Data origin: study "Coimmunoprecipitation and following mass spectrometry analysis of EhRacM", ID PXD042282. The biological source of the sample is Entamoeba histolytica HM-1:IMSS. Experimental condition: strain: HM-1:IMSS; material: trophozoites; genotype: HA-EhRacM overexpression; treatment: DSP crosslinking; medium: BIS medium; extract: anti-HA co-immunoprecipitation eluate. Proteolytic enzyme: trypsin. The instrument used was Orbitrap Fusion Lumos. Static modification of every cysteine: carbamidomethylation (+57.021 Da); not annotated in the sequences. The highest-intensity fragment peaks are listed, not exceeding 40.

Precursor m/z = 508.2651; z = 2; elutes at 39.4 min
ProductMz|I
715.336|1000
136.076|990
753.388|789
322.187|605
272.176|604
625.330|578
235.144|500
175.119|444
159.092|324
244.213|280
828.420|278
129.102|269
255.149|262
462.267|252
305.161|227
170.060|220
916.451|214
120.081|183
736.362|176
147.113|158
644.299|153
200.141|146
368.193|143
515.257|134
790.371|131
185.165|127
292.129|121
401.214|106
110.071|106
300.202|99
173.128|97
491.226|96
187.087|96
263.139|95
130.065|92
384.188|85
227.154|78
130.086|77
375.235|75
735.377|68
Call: VYQYSSIR 99%
Modified residues: none; Formula: C46H70N12O14; Precursor error: +2.2 ppm; Bond coverage: 6 of 7; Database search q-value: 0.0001; Protein: Uncharacterized protein (EHI_130880, C4LXF6); Position in protein: 79-86; Species: Entamoeba histolytica; Observed mass: 1014.516 Da; Order not fixed by the main ion series: S6-I7
Peak annotations: [(175.119, "y1"), (375.235, "y3"), (462.267, "y4"), (625.330, "y5"), (753.388, "y6"), (916.451, "y7"), (263.139, "b2"), (735.377, "y6-H2O"), (736.362, "y6-NH3"), (368.193, "y6-H2O 2+"), (235.144, "a2"), (292.129, "YQ internal"), (136.076, "immonium Y")]
Likely interfering peptide: WIAENPER/2 at m/z 507.75, with y3 401.214, y4 515.257, y5 644.299, y6 715.336, y7 828.420